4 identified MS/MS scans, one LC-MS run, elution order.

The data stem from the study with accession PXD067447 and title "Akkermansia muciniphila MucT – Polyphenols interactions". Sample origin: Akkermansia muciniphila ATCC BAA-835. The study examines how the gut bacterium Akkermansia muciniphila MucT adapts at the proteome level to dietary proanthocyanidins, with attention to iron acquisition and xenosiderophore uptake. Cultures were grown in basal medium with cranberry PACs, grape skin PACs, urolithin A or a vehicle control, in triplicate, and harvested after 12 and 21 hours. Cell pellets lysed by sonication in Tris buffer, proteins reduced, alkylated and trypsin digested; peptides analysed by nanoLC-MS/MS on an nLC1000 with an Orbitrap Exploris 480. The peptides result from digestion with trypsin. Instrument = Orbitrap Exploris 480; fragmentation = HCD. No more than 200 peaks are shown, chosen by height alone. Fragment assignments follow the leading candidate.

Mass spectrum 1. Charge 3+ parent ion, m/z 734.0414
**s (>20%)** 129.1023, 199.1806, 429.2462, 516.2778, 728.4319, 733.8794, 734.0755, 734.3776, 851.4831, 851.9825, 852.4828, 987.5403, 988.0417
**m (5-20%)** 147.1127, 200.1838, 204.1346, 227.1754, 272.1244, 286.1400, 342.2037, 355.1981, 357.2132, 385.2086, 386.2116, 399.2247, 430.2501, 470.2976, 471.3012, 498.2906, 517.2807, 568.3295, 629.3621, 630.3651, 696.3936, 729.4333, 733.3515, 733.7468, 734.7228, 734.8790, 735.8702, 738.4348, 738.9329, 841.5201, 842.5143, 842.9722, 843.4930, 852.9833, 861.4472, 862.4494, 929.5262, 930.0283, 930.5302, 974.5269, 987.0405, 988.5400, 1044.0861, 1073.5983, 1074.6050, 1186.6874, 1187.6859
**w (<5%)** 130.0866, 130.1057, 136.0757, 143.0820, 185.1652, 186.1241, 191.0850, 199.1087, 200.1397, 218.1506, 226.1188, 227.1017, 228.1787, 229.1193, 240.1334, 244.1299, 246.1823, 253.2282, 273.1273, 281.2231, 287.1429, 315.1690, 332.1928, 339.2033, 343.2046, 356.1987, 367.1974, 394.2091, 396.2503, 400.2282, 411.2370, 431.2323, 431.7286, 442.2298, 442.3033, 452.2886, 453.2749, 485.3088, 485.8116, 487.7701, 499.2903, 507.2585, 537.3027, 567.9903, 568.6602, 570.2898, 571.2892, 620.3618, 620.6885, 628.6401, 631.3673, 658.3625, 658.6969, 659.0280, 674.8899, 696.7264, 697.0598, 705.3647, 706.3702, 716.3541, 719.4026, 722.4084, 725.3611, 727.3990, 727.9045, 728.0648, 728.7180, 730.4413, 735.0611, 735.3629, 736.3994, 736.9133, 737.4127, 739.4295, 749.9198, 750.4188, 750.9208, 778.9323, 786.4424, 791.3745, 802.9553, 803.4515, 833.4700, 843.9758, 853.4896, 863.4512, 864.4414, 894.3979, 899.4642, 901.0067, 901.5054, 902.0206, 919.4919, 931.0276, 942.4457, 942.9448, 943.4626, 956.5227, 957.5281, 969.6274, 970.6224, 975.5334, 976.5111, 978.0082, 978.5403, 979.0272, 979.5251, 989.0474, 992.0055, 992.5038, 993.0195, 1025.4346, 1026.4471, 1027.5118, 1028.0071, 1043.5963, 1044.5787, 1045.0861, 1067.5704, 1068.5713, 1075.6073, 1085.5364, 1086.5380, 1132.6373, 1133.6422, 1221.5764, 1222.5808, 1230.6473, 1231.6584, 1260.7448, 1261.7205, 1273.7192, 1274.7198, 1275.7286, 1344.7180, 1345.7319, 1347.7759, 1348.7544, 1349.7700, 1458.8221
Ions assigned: y(1)-H2O = 129.1023 | y(1)-NH3 = 130.0866 | y(1)-H2O+i = 130.1057 | y(1) = 147.1127 | a(2) = 191.0850 | y(2)-H2O = 200.1397 | y(2) = 218.1506 | b(12)^2 = 705.3647 | y(7) = 791.3745 | y(15)-H2O^2 = 851.4831 | y(15)-H2O^2+i = 851.9825 | b(7) = 864.4414 | y(8) = 919.4919 | b(16)^2 = 942.4457 | b(16)^2+i = 942.9448 | y(9) = 976.5111 | b(17)^2 = 992.0055 | b(17)^2+i = 992.5038 | b(18)^2 = 1027.5118 | b(18)^2+i = 1028.0071
Interpretation: SMFDRVKVNFGKTEEDVAK
Match confidence: 90%
Precursor mass error: +1.3 ppm | Backbone bonds with an ion: 7 of 18 | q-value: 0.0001 | Observed mass: 2199.102 Da | Order taken from the database: S1-K7, V8-F10, T13-D16
Another precursor seems to contribute: LLDGVPEKSGAYKLVISPQGK [z=3] - y(2) = 204.1346 | b(2) = 227.1754 | y(3) = 332.1928 | b(3) = 342.2037 | b(4) = 399.2247 | y(4) = 429.2462 | b(5) = 498.2906 | y(5) = 516.2778 | y(6) = 629.3621 | y(7) = 728.4319 | y(8) = 841.5201 | b(8) = 852.4828 | b(11) = 1067.5704 | b(12) = 1230.6473

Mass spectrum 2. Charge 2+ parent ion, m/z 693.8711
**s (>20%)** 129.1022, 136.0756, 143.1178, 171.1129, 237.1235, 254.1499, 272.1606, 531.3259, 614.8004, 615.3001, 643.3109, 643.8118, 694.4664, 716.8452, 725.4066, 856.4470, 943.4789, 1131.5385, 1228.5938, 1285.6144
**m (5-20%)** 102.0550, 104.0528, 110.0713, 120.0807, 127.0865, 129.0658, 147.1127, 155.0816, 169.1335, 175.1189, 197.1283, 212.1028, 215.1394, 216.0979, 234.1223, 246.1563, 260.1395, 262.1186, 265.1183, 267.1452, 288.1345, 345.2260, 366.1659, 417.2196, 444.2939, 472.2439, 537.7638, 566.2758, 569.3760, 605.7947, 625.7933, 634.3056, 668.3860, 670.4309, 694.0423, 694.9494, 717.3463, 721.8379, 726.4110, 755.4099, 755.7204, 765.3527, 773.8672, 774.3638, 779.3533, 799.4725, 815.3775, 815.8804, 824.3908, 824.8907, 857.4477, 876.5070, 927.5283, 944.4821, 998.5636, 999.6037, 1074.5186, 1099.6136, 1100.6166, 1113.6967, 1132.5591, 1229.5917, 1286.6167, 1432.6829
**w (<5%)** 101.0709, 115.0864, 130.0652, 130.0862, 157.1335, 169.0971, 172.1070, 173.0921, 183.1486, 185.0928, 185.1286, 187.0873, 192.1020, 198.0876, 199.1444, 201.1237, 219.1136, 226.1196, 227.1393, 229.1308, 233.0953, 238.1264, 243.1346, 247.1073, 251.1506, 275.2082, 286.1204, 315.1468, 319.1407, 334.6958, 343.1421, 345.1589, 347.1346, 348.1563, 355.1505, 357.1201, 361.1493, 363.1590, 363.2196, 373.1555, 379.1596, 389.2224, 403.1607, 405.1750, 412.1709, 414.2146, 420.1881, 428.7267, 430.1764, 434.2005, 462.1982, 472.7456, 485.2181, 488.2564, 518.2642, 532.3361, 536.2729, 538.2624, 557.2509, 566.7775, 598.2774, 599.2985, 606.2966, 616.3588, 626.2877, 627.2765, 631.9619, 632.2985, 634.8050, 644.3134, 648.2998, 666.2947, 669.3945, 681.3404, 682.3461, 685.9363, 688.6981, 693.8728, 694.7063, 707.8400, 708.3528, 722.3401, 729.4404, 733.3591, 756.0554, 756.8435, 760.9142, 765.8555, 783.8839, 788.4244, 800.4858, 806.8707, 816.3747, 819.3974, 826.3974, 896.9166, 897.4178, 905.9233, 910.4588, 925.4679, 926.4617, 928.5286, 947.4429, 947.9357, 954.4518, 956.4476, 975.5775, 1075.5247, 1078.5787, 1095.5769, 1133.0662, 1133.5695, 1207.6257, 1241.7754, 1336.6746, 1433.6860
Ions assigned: immonium Q = 101.0709 | immonium E = 102.0550 | y(1) = 175.1189 | y(2)-NH3 = 229.1308 | y(2) = 246.1563 | a(2) = 260.1395 | b(2) = 288.1345 | y(5) = 569.3760 | y(6) = 670.4309 | precursor^2 = 693.8728 | y(7) = 799.4725 | y(8) = 927.5283 | y(8)+i = 928.5286 | y(9) = 998.5636 | y(10) = 1099.6136 | y(10)+i = 1100.6166
Interpretation: TWTAQETPLLAR
Match confidence: 90%
Precursor mass error: -1.9 ppm | Backbone bonds with an ion: 8 of 11 | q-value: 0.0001 | Observed mass: 1385.728 Da | Order taken from the database: T1-W2, P8-L10
Another precursor seems to contribute: GITYTNFGPGMSMGHSVVAR [z=3] - b(2) = 171.1129 | b(3) = 272.1606 | y(3) = 345.2260 | y(4) = 444.2939 | y(5) = 531.3259 | b(5) = 536.2729 | y(6) = 668.3860 | y(7) = 725.4066 | y(8) = 856.4470 | y(9) = 943.4789 | y(10) = 1074.5186 | y(11) = 1131.5385 | y(12) = 1228.5938 | y(13) = 1285.6144 | y(14) = 1432.6829

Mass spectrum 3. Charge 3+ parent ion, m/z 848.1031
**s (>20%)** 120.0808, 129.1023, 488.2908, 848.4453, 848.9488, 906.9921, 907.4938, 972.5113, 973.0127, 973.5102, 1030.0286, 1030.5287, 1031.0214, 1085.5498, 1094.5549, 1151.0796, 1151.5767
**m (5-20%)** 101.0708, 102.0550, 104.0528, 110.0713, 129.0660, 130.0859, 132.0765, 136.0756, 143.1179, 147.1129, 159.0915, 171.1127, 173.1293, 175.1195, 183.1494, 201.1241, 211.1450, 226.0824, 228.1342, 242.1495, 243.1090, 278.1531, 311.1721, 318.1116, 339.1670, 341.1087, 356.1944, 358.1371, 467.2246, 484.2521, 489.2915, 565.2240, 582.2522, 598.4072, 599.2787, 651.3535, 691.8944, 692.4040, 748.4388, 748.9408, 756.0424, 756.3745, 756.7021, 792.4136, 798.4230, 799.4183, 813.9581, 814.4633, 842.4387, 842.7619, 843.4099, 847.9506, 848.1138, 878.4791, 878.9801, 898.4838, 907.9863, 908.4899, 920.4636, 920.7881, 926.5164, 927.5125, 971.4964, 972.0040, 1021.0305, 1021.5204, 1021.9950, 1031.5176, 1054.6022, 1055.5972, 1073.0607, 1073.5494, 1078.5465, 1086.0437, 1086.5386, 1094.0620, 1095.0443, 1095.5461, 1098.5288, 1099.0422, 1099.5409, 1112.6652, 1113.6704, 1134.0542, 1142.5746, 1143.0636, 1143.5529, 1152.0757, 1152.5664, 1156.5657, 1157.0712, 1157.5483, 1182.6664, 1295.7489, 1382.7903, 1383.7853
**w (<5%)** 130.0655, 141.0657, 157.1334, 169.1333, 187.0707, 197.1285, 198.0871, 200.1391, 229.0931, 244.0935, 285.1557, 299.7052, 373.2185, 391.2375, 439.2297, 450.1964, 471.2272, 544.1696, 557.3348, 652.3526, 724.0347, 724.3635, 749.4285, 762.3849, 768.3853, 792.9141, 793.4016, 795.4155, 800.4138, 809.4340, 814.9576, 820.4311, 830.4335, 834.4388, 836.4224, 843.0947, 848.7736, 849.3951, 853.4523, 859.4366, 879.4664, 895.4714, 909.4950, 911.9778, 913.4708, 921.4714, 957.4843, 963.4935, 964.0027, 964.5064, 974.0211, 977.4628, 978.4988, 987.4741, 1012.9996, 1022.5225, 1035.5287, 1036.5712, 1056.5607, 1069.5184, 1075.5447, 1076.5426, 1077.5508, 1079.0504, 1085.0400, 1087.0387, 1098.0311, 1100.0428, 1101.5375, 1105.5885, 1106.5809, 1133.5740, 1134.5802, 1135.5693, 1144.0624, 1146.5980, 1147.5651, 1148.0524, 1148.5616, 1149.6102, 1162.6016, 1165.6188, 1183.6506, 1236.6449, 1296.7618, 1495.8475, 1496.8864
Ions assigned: a(2) = 101.0708 | immonium E = 102.0550 | immonium M = 104.0528 | immonium F = 120.0808 | b(2) = 129.0660 | y(1)-H2O = 129.1023 | y(1)-NH3 = 130.0859 | immonium Y = 136.0756 | internal-GL-CO = 143.1179 | y(1) = 147.1129 | internal-GL = 171.1127 | internal-LS-CO = 173.1293 | internal-PL-CO = 183.1494 | internal-GE = 187.0707 | internal-LN-CO = 200.1391 | internal-LS = 201.1241 | internal-PL = 211.1450 | internal-LN = 228.1342 | b(3) = 242.1495 | internal-NQ = 243.1090 | internal-QD = 244.0935 | y(2) = 278.1531 | internal-GLN = 285.1557 | internal-MGE = 318.1116 | b(4)-NH3 = 339.1670 | b(4) = 356.1944 | internal-NQD = 358.1371 | y(3) = 391.2375 | b(5)-NH3 = 467.2246 | b(5) = 484.2521 | y(4) = 488.2908 | y(4)+i = 489.2915 | b(6)-NH3 = 582.2522 | b(6) = 599.2787 | y(5) = 651.3535 | y(5)+i = 652.3526 | y(11)^2 = 691.8944 | y(12)^2 = 748.4388 | y(12)^2+i = 748.9408 | y(6) = 798.4230 | y(13)^2 = 813.9581 | y(13)^2+i = 814.4633 | y(13)^2+2i = 814.9576 | y(14)^2 = 878.4791 | y(14)^2+i = 878.9801 | y(15)-NH3^2 = 898.4838 | y(15)^2 = 906.9921 | y(15)^2+i = 907.4938 | y(7) = 926.5164 | y(7)+i = 927.5125 | y(16)^2 = 972.5113 | y(16)^2+i = 973.0127 | y(16)^2+2i = 973.5102 | y(17)-H2O^2 = 1021.0305 | y(17)^2 = 1030.0286 | y(17)^2+i = 1030.5287 | y(17)^2+2i = 1031.0214 | y(17)^2+3i = 1031.5176 | y(8) = 1054.6022 | y(8)+i = 1055.5972 | b(19)^2 = 1076.5426 | y(18)-H2O^2 = 1085.0400 | y(18)-NH3^2 = 1085.5498 | y(18)-NH3^2+i = 1086.0437 | y(18)-NH3^2+2i = 1086.5386 | y(18)-NH3^2+3i = 1087.0387 | y(18)^2 = 1094.0620 | y(18)^2+i = 1094.5549 | y(19)-NH3^2 = 1142.5746 | y(19)^2 = 1151.0796 | y(19)^2+i = 1151.5767 | y(19)^2+2i = 1152.0757 | y(9) = 1182.6664 | y(10) = 1295.7489 | y(10)+i = 1296.7618 | y(11) = 1382.7903 | y(11)+i = 1383.7853
Interpretation: AGLNQDMGEMLSLQKKFYPLMK
Match confidence: 99%
Precursor mass error: +3.2 ppm | Backbone bonds with an ion: 20 of 21 | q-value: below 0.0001 | Observed mass: 2541.287 Da | Order taken from the database: A1-G2

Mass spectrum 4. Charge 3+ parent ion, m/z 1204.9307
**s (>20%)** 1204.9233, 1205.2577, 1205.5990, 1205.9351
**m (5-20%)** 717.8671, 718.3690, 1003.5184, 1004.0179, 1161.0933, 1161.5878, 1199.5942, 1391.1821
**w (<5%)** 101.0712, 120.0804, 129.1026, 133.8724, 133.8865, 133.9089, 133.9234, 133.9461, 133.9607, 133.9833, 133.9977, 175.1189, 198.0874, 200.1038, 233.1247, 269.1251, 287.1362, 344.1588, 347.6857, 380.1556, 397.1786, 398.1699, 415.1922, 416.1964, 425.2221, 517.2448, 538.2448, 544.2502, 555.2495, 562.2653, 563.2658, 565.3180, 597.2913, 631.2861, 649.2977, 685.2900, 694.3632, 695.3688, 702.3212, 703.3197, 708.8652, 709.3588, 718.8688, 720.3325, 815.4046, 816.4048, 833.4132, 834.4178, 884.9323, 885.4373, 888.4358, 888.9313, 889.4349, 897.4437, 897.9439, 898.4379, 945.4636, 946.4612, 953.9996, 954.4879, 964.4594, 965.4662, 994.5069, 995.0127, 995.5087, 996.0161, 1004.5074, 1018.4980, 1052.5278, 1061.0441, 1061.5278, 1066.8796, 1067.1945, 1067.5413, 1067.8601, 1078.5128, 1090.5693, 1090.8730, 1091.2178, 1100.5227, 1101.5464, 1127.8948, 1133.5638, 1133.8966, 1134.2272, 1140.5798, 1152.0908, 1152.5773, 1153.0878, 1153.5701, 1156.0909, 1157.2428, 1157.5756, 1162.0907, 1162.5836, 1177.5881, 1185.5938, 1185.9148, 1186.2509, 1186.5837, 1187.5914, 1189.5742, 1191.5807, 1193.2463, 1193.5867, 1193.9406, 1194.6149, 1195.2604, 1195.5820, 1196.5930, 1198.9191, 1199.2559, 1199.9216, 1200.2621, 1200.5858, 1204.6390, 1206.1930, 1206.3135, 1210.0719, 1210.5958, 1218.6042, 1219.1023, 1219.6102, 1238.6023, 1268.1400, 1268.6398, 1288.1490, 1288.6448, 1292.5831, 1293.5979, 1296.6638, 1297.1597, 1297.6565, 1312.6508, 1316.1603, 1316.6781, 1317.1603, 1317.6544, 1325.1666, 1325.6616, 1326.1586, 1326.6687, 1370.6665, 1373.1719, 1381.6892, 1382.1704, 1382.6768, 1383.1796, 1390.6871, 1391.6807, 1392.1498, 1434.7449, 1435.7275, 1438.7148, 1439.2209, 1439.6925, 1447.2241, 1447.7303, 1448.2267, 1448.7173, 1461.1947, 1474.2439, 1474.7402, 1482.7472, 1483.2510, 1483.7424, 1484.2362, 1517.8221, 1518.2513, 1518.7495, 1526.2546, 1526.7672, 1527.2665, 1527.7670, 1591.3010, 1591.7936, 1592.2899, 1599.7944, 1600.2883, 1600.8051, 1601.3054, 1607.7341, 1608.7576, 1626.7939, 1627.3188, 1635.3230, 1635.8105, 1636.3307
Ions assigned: immonium Q = 101.0712 | immonium F = 120.0804 | y(1) = 175.1189 | b(3)-H2O = 198.0874 | internal-AQ = 200.1038 | internal-SAQ-H2O = 269.1251 | internal-SAQ = 287.1362 | b(4) = 344.1588 | y(5)^2 = 347.6857 | b(5)-H2O = 397.1786 | b(5)-NH3 = 398.1699 | b(5) = 415.1922 | b(5)+i = 416.1964 | b(6)-H2O = 544.2502 | b(6) = 562.2653 | b(6)+i = 563.2658 | y(4) = 565.3180 | y(9)^2 = 597.2913 | b(7)-H2O = 631.2861 | b(7) = 649.2977 | y(5) = 694.3632 | y(5)+i = 695.3688 | b(8)-H2O = 702.3212 | b(8)-H2O+i = 703.3197 | y(12)-H2O^2 = 708.8652 | y(12)-NH3^2 = 709.3588 | y(12)^2 = 717.8671 | y(12)^2+i = 718.3690 | y(12)^2+2i = 718.8688 | b(8) = 720.3325 | b(9)-H2O = 815.4046 | b(9)-H2O+i = 816.4048 | b(9) = 833.4132 | b(9)+i = 834.4178 | y(7)-H2O = 888.4358 | y(7)-NH3 = 889.4349 | y(15)^2 = 897.4437 | y(15)^2+i = 897.9439 | y(15)^2+2i = 898.4379 | y(16)-NH3^2 = 945.4636 | b(10)-H2O = 946.4612 | y(16)^2 = 953.9996 | b(10) = 964.4594 | b(10)+i = 965.4662 | y(17)-H2O^2 = 994.5069 | y(17)-NH3^2 = 995.0127 | y(17)-NH3^2+i = 995.5087 | y(17)-NH3^2+2i = 996.0161 | y(17)^2 = 1003.5184 | y(17)^2+i = 1004.0179 | y(18)-NH3^2 = 1052.5278 | y(18)^2 = 1061.0441 | b(12) = 1078.5128 | y(20)-H2O^2 = 1152.0908 | y(20)-NH3^2 = 1152.5773 | y(20)-NH3^2+i = 1153.0878 | y(20)^2 = 1161.0933 | y(20)^2+i = 1161.5878 | y(20)^2+2i = 1162.0907 | y(20)^2+3i = 1162.5836 | b(13) = 1177.5881 | y(33)^3 = 1185.9148 | y(33)^3+i = 1186.2509 | y(33)^3+2i = 1186.5837 | precursor-H2O^3 = 1198.9191 | precursor-NH3^3 = 1199.2559 | precursor-NH3^3+i = 1199.5942 | precursor-NH3^3+2i = 1199.9216 | precursor-NH3^3+3i = 1200.2621 | precursor^3 = 1204.9233 | precursor^3+i = 1205.2577 | precursor^3+2i = 1205.5990 | precursor^3+3i = 1205.9351 | y(21)-NH3^2 = 1210.0719 | y(21)^2 = 1218.6042 | y(21)^2+i = 1219.1023 | y(21)^2+2i = 1219.6102 | y(22)^2 = 1268.1400 | y(22)^2+i = 1268.6398 | y(23)-NH3^2 = 1288.1490 | y(23)-NH3^2+i = 1288.6448 | b(14) = 1292.5831 | y(23)^2 = 1296.6638 | y(23)^2+i = 1297.1597 | y(23)^2+2i = 1297.6565 | y(24)-H2O^2 = 1316.1603 | y(24)^2 = 1325.1666 | y(24)^2+i = 1325.6616 | y(24)^2+2i = 1326.1586 | y(24)^2+3i = 1326.6687 | y(25)-H2O^2 = 1381.6892 | y(25)-NH3^2 = 1382.1704 | y(25)-NH3^2+i = 1382.6768 | y(25)-NH3^2+2i = 1383.1796 | y(25)^2 = 1390.6871 | y(25)^2+i = 1391.1821 | y(25)^2+2i = 1391.6807 | y(12) = 1434.7449 | y(26)-NH3^2 = 1438.7148 | y(26)-NH3^2+i = 1439.2209 | y(26)^2 = 1447.2241 | y(26)^2+i = 1447.7303 | y(26)^2+2i = 1448.2267 | y(26)^2+3i = 1448.7173 | y(27)-NH3^2 = 1474.2439 | y(27)-NH3^2+i = 1474.7402 | y(27)^2 = 1482.7472 | y(27)^2+i = 1483.2510 | y(27)^2+2i = 1483.7424 | y(27)^2+3i = 1484.2362 | y(28)^2 = 1526.2546 | y(28)^2+i = 1526.7672 | y(28)^2+2i = 1527.2665 | y(28)^2+3i = 1527.7670 | y(29)-NH3^2 = 1591.3010 | y(29)-NH3^2+i = 1591.7936 | y(29)-NH3^2+2i = 1592.2899 | y(29)^2 = 1599.7944 | y(29)^2+i = 1600.2883 | b(17) = 1607.7341 | y(30)-NH3^2 = 1626.7939 | y(30)^2 = 1635.3230
Interpretation: GSAQAFSAIMGGVDSIDVLPFDAAVRMPDEFSRR
Match confidence: 99%
Precursor mass error: +5.6 ppm | Backbone bonds with an ion: 21 of 33 | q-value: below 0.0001 | Observed mass: 3611.770 Da | Order taken from the database: S2-Q4, S15-I16, P20-D22, A23-V25, R26-D29, F31-R33